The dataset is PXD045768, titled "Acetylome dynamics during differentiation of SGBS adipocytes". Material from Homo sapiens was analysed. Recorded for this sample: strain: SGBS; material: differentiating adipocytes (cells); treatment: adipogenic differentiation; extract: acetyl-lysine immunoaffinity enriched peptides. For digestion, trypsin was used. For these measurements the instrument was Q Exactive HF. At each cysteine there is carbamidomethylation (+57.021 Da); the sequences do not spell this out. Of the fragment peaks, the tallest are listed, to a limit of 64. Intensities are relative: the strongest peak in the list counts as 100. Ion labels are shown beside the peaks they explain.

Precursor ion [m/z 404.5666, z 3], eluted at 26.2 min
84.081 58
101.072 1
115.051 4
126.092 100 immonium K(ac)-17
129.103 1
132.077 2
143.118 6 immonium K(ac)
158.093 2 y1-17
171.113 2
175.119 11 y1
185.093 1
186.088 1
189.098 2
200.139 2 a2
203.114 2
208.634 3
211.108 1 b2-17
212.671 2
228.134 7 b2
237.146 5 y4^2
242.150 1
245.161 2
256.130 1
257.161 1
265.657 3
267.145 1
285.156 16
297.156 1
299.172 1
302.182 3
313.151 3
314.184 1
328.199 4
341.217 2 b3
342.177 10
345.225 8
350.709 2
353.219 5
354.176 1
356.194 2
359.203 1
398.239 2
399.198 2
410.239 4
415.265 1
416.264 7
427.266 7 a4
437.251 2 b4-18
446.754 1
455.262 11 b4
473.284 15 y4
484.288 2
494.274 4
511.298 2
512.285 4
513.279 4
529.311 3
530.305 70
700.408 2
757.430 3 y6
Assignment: NLINNK(+42.01)IANR (0.60) or something unlisted (0.40)